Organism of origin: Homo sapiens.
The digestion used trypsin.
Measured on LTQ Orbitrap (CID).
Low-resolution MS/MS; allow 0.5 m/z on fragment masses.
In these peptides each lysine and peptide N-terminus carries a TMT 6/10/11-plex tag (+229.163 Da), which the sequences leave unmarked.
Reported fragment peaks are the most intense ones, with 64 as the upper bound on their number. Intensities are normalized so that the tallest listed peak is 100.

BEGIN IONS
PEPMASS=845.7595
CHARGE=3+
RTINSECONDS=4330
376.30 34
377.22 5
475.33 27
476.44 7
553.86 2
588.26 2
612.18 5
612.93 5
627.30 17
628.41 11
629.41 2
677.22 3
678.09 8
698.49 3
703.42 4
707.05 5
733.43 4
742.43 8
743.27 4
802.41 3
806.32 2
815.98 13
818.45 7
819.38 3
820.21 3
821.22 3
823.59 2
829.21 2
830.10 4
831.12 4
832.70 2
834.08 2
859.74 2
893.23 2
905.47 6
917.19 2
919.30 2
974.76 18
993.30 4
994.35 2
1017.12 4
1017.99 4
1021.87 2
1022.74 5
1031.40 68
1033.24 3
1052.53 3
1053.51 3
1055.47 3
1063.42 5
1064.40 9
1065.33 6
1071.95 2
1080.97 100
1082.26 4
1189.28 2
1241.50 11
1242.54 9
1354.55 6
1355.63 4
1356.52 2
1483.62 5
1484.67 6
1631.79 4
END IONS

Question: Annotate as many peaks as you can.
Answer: y1 +K = 376.30, y2 +V = 475.33, y4 +DI = 703.42, y5 +D = 818.45, y6 +S = 905.47, y7 +F = 1052.53, b4 = 677.22, b7 +NYT = 1055.47, b9 +SV = 1241.50, b10 +L = 1354.55, b11 +E = 1483.62, b11 2+ = 742.43, b12 2+ +F = 815.98, b15 2+ +SDD = 974.76, b16 2+ +I = 1031.40, b17 2+ +V = 1080.97, y2 isotope = 476.44, y5 isotope = 819.38, y7 isotope = 1053.51, b9 isotope = 1242.54, b10 isotope = 1355.63

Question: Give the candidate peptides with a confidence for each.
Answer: M(ox)DQGNYTSVLEFSDDIVK (prob. 0.99)

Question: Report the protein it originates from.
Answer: Histone-lysine N-methyltransferase 2A (KMT2A, Q03164), residues 1715 to 1732.

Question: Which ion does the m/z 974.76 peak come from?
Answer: What appears at m/z 974.76 is b15 2+, namely the first 15 residues (MDQGNYTSVLEFSDD), charge 2+.

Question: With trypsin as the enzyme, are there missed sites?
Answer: The peptide contains none.